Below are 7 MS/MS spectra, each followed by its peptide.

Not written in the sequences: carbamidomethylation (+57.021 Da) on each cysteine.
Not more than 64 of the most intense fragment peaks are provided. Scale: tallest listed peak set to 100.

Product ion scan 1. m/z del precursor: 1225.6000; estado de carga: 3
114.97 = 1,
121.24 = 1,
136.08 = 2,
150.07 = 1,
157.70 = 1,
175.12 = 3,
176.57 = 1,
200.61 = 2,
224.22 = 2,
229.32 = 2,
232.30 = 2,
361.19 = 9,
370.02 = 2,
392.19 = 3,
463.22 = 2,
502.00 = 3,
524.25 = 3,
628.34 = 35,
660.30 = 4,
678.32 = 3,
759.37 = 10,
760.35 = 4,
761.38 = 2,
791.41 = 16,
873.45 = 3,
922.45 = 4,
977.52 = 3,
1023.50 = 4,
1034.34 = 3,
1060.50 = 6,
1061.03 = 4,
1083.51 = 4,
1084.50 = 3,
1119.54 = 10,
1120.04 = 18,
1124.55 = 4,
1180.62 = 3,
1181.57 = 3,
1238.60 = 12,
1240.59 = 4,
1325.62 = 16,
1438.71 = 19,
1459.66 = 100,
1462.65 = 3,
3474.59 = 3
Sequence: NSIMKCDVDIRKDLYANTVLSGGTTMYPGIADR (confidence 0.90)
Theoretical neutral mass: 3673.7902 Da
Intensity explained: 39%
Stretches of unproven order: N1-V19, P28-I30, A31-D32
Peak annotations: 136.08 (imm. Y) | 175.12 (y1) | 361.19 (y3) | 392.19 (int(DLY)) | 463.22 (int(DLYA)) | 628.34 (y6) | 791.41 (y7) | 922.45 (y8) | 1023.50 (y9) | 1061.03 (b18-NH3(2+)) | 1124.55 (y10) | 1181.57 (y11) | 1238.60 (y12) | 1325.62 (y13) | 1438.71 (y14)

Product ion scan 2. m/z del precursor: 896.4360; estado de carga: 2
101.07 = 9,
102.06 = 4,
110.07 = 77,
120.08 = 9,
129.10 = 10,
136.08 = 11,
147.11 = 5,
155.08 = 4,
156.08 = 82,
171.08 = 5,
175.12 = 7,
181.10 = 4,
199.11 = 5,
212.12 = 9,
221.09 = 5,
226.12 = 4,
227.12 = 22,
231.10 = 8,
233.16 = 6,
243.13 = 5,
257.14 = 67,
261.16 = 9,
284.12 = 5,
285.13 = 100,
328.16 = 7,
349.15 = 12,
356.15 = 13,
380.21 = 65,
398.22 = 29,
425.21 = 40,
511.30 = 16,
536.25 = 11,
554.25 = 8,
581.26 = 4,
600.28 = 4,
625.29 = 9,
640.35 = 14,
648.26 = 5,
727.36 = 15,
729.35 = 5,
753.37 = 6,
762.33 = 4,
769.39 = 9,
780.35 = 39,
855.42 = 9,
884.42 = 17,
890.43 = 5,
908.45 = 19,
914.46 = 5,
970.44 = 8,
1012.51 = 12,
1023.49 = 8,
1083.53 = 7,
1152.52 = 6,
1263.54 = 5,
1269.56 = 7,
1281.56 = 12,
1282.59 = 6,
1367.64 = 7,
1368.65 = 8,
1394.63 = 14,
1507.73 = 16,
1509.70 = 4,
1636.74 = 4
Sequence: HFLLEEDKPEEPTAH (confidence 0.99)
Theoretical neutral mass: 1790.8475 Da
Intensity explained: 80%
From protein: Fatty acid synthase (FASN, P49327)
Taxon: Homo sapiens
Stretches of unproven order: H1-F2, P9-E10
Peak annotations: 102.06 (imm. E) | 110.07 (imm. H) | 120.08 (imm. F) | 156.08 (y1) | 181.10 (int(PT-H2O)) | 199.11 (int(PT)) | 227.12 (y2) | 233.16 (int(FL-CO)) | 243.13 (int(LE)) | 257.14 (a2) | 261.16 (int(FL)) | 285.13 (b2) | 328.16 (y3) | 356.15 (int(PEE)) | 380.21 (b3-H2O) | 398.22 (b3) | 425.21 (y4) | 511.30 (b4) | 536.25 (y5-H2O) | 554.25 (y5) | 625.29 (int(PEEPTA)) | 640.35 (b5) | 762.33 (y7-H2O) | 769.39 (b6) | 780.35 (y7) | 884.42 (b7) | 890.43 (y8-H2O) | 908.45 (y8) | 1012.51 (b8) | 1152.52 (y10) | 1263.54 (y11-H2O) | 1281.56 (y11) | 1367.64 (b11) | 1368.65 (b11 M+1) | 1394.63 (y12) | 1507.73 (y13)

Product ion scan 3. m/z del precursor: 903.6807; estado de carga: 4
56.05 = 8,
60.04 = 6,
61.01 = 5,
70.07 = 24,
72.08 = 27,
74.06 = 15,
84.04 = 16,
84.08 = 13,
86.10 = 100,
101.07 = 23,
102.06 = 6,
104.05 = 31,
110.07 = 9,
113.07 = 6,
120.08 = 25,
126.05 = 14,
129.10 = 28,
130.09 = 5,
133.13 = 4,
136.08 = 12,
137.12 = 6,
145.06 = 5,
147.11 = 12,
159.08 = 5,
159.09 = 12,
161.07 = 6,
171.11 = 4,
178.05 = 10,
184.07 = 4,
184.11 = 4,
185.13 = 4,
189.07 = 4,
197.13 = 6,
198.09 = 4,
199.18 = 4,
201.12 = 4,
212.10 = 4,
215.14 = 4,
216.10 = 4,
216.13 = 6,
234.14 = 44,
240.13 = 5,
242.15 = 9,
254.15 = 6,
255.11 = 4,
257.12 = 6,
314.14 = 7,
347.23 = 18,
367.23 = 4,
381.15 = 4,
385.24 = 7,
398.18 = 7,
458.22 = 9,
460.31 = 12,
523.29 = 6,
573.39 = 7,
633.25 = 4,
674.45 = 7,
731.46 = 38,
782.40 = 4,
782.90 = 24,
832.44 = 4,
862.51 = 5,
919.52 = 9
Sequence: RKESESCDCLQGFQLTHSLGGGTGSGMGTLLISK (confidence 0.90)
Theoretical neutral mass: 3610.7178 Da
Intensity explained: 68%
Stretches of unproven order: R1-S25
Peak annotations: 60.04 (imm. S) | 74.06 (y1(2+)) | 84.04 (imm. E-H2O) | 84.08 (imm. K-NH3) | 86.10 (imm. L/I) | 101.07 (imm. Q) | 102.06 (imm. E) | 104.05 (imm. M) | 110.07 (imm. H) | 120.08 (imm. F) | 129.10 (y1-H2O) | 130.09 (y1-NH3) | 145.06 (int(GS)) | 147.11 (y1) | 159.08 (int(GT)) | 161.07 (int(GM-CO)) | 171.11 (int(LG)) | 189.07 (int(GM)) | 197.13 (int(LT-H2O)) | 198.09 (int(GGT-H2O)) | 201.12 (int(SL)) | 215.14 (int(LT)) | 216.10 (int(GGT)) | 216.13 (y2-H2O) | 234.14 (y2) | 242.15 (int(LQ)) | 347.23 (y3) | 385.24 (int(GTLL)) | 460.31 (y4) | 523.29 (y11-H2O(2+)) | 573.39 (y5) | 674.45 (y6) | 731.46 (y7) | 862.51 (y8) | 919.52 (y9)

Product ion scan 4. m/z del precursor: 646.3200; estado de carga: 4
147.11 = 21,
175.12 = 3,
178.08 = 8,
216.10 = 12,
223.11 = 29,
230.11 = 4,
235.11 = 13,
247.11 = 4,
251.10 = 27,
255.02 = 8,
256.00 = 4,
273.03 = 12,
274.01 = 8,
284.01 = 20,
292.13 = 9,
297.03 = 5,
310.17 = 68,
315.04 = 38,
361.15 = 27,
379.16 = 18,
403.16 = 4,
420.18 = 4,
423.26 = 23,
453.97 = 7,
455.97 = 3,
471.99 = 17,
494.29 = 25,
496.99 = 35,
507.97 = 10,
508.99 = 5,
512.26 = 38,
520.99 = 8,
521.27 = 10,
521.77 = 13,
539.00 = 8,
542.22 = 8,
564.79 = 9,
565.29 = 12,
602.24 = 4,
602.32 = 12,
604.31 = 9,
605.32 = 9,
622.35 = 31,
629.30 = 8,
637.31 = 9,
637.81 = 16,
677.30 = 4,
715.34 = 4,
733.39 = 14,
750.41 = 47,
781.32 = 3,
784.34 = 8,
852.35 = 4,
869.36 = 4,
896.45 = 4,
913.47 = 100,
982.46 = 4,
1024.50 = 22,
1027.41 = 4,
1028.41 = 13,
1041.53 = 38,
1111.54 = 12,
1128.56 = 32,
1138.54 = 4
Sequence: [Acetyl]-YEVFEKDPIKYSQYQQAIYK (confidence 0.90)
Theoretical neutral mass: 2581.2741 Da
Intensity explained: 65%
From protein: Protein arginine N-methyltransferase 5 (PRMT5, O14744)
Taxon: Homo sapiens
Stretches of unproven order: Y1-Y11
Peak annotations: 147.11 (y1) | 178.08 (a1) | 216.10 (int(SQ)) | 223.11 (int(YS-CO)) | 251.10 (int(YS)) | 292.13 (int(QY)) | 310.17 (y2) | 361.15 (int(YSQ-H2O)) | 379.16 (int(YSQ)) | 420.18 (int(QYQ)) | 423.26 (y3) | 494.29 (y4) | 521.27 (y8(2+)) | 542.22 (int(YSQY)) | 564.79 (y9(2+)) | 565.29 (y9(2+) M+1) | 605.32 (y5-NH3) | 622.35 (y5) | 637.31 (y10-H2O(2+)) | 637.81 (b10-NH3(2+)) | 733.39 (y6-NH3) | 750.41 (y6) | 896.45 (y7-NH3) | 913.47 (y7) | 1024.50 (y8-NH3) | 1041.53 (y8) | 1111.54 (y9-NH3) | 1128.56 (y9)

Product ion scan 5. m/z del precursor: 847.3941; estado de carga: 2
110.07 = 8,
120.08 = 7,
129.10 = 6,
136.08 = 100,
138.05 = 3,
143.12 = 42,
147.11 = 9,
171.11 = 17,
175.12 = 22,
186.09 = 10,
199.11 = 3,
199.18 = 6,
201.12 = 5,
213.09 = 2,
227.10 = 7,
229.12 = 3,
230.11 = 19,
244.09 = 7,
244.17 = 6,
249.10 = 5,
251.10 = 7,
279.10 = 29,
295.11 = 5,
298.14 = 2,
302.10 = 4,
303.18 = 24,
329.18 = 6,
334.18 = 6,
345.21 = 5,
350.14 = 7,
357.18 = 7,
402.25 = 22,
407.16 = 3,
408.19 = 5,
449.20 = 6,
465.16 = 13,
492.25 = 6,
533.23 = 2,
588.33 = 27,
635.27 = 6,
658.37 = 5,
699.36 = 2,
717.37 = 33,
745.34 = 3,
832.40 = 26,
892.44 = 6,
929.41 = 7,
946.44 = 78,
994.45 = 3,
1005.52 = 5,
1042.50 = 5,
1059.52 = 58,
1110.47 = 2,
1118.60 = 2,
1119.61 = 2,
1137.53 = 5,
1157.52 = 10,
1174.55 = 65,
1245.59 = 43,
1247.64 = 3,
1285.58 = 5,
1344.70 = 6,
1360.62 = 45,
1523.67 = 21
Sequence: GIYDADLNDEWVQR (confidence 0.99)
Theoretical neutral mass: 1692.7744 Da
Intensity explained: 80%
From protein: Cystatin-S (CST4, P01036)
Taxon: Homo sapiens
Stretches of unproven order: G1-I2
Peak annotations: 136.08 (imm. Y) | 143.12 (a2) | 171.11 (b2) | 175.12 (y1) | 201.12 (int(DL-CO)) | 229.12 (int(DL)) | 251.10 (int(YD-CO)) | 279.10 (int(YD)) | 302.10 (int(DAD)) | 303.18 (y2) | 334.18 (b3) | 350.14 (int(YDA)) | 402.25 (y3) | 449.20 (b4) | 465.16 (int(YDAD)) | 588.33 (y4) | 635.27 (b6) | 699.36 (y5-H2O) | 717.37 (y5) | 832.40 (y6) | 929.41 (y7-NH3) | 946.44 (y7) | 1042.50 (y8-NH3) | 1059.52 (y8) | 1157.52 (y9-NH3) | 1174.55 (y9) | 1245.59 (y10) | 1360.62 (y11) | 1523.67 (y12)

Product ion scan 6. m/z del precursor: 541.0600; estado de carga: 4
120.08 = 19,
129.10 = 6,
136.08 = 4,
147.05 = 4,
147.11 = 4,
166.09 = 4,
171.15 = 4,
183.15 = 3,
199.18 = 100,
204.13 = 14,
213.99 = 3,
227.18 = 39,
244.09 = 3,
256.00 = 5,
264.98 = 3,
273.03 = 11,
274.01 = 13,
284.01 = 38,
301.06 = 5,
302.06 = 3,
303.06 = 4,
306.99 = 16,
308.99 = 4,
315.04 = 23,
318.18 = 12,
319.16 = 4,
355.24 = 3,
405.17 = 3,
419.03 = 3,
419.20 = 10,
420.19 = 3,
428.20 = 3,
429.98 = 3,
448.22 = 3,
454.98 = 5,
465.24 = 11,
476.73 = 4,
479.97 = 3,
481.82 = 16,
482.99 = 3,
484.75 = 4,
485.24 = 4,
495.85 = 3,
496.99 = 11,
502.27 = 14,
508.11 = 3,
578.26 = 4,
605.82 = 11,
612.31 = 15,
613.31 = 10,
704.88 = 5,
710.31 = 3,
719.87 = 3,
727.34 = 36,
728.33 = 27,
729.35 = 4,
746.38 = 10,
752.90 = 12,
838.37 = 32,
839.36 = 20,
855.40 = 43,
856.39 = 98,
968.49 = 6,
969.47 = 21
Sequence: [Acetyl]-STRIPKVQKLLQDFFNGK (confidence 0.90)
Theoretical neutral mass: 2160.2055 Da
Intensity explained: 27%
From protein: Heat shock 70 kDa protein 6 (HSPA6, P17066)
Taxon: Homo sapiens
Stretches of unproven order: S1-L10
Peak annotations: 120.08 (imm. F) | 129.10 (y1-H2O) | 147.11 (y1) | 204.13 (y2) | 318.18 (y3) | 355.24 (int(LLQ)) | 419.20 (y7-H2O(2+)) | 428.20 (y7(2+)) | 448.22 (y4-NH3) | 465.24 (y4) | 484.75 (y8(2+)) | 612.31 (y5) | 710.31 (y6-NH3) | 727.34 (y6) | 838.37 (y7-NH3) | 855.40 (y7) | 968.49 (y8)

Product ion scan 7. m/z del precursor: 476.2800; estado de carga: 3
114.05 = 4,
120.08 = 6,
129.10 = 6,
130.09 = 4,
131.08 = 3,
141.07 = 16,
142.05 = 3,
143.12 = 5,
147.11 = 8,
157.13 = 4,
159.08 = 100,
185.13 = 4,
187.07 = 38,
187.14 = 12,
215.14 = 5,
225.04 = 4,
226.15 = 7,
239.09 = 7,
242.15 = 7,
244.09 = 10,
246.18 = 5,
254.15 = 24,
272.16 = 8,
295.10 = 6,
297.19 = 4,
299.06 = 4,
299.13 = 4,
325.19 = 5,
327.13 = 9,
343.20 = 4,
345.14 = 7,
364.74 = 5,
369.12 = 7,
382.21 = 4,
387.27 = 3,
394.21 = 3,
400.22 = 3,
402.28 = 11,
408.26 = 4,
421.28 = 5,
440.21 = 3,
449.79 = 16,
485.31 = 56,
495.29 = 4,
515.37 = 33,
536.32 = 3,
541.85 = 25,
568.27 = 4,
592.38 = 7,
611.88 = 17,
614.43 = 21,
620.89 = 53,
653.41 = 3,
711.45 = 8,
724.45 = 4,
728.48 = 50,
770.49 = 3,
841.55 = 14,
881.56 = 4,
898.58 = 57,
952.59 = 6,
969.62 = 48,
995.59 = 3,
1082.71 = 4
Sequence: DAGTIAGLN[Deamidated]VLRII (confidence 0.99)
Theoretical neutral mass: 1425.8191 Da
Intensity explained: 67%
From protein: Heat shock cognate 71 kDa protein (HSPA8, P11142)
Taxon: Homo sapiens
Stretches of unproven order: D1-A2, N9-I14
Peak annotations: 159.08 (a2) | 187.07 (b2) | 244.09 (b3) | 327.13 (b4-H2O) | 343.20 (int(AGTI)) | 345.14 (b4) | 364.74 (y6(2+)) | 421.28 (y7(2+)) | 440.21 (b5-H2O) | 449.79 (y8(2+)) | 485.31 (y9(2+)) | 541.85 (y10(2+)) | 568.27 (b7-H2O) | 592.38 (y11(2+)) | 611.88 (y12-H2O(2+)) | 620.89 (y12(2+)) | 711.45 (y6-NH3) | 728.48 (y6) | 841.55 (y7) | 881.56 (y8-NH3) | 898.58 (y8) | 952.59 (y9-NH3) | 969.62 (y9) | 1082.71 (y10)

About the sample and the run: This one is from Homo sapiens. Fragmentation was carried out by HCD.